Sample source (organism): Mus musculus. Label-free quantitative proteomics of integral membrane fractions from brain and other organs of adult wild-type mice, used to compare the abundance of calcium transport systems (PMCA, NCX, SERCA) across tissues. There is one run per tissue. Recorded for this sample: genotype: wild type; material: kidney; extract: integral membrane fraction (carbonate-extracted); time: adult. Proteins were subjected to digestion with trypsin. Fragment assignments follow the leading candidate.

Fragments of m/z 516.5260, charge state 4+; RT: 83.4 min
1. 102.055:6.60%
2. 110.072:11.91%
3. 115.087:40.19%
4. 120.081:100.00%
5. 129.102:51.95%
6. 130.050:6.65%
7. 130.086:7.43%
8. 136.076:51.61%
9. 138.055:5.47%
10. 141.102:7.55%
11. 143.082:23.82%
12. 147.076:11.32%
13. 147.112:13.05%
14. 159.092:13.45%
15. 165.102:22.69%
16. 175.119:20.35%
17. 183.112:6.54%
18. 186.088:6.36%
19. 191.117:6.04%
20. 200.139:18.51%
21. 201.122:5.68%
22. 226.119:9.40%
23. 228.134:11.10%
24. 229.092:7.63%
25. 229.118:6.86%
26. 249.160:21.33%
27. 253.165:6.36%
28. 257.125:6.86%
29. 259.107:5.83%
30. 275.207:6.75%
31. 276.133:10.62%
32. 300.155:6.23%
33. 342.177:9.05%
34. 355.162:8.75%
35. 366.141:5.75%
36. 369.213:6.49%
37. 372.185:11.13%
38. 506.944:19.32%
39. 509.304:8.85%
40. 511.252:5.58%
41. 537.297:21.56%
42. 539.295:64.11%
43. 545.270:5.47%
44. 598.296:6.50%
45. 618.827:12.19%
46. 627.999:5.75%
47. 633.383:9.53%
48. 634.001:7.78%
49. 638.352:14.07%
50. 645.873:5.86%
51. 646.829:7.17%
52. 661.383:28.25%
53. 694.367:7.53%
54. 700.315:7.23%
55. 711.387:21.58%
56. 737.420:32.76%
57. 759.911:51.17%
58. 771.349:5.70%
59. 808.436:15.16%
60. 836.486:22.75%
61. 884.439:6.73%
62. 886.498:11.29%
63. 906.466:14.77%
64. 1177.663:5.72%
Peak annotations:
120.08 → immonium F
539.30 → y14+++
136.08 → immonium Y
759.91 → y13++
711.39 → y12++
537.30 → y9++
175.12 → y1
506.94 → y13+++
808.44 → y14++
618.83 → y10++
276.13 → b2
259.11 → b2-NH3
545.27 → b5
Ranked matches:
  FQTAPPGKYPNGFRDVLR 0.90
Modifications: none
Elemental formula: C95H143N27O25
Explained intensity: 40%
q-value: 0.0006
Protein match: Mitochondrial carnitine/acylcarnitine carrier protein (Slc25a20, Q9Z2Z6)
Organism: Mus musculus
Measured neutral mass: 2062.075 Da
Likely also present: AANLNNLVVEAYKK/3 at m/z 516.29, with b2 143.08, y1 147.11, b3 257.13, y2 275.21, b6 598.30, y5 638.35, y6 737.42, y7 836.49, y10 1177.66